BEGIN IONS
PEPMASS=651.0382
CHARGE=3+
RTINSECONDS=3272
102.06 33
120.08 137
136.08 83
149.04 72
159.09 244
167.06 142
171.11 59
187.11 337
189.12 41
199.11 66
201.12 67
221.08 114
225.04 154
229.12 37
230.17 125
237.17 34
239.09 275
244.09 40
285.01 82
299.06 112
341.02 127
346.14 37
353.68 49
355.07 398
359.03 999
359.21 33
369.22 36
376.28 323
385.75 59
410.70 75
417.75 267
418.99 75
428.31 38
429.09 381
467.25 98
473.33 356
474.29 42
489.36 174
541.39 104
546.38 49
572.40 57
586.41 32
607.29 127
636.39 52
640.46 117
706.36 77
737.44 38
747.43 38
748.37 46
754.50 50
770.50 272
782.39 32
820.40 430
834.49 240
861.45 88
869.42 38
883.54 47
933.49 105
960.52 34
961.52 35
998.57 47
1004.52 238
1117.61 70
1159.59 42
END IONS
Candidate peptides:
  (+229.16)-FDDVNLALPTM(+15.99)LK(+229.16): 99%
PTMs: a TMT 6/10/11-plex tag on the N-terminus, oxidation on M11 and a TMT 6/10/11-plex tag on K13
Molecular formula: C83[13C]8H149N17[15N]2O25S
Theoretical neutral mass: 1950.0902 Da
Precursor error: +1.3 ppm
Protein: UDP-N-acetylmuramate--L-alanine ligase (murC, A0ABX6NFP6)
Location: 419-431
Stretches of unproven order: F1-D3
Ion assignments:
120.08: immonium F
230.17: tag ion
346.14: int PTM(+15.99)
369.22: y4 2+
376.28: y1
385.75: y5-CH4SO 2+
417.75: y5 2+
474.29: y6 2+
489.36: y2
572.40: y3-CH4SO
607.29: b3
636.39: y3
706.36: b4
737.44: y4
770.50: y5-CH4SO
820.40: b5
834.49: y5
933.49: b6
1004.52: b7
1117.61: b8
Likely also present: (+229.16)-VVLVNEDLGL (2+, m/z 650.39): y2 189.12, b2 428.31, b3 541.39, b4 640.46, b5 754.50, b6 883.54, b7 998.57

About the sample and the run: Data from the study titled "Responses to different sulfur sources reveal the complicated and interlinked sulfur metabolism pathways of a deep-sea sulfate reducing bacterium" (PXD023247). Organism: Oceanidesulfovibrio marinus. Conditions of this sample: run type: fraction series; strain: CS1; material: cells. Cleavage enzyme: trypsin. The mass spectrometer used was Q Exactive Plus, with HCD as the fragmentation method.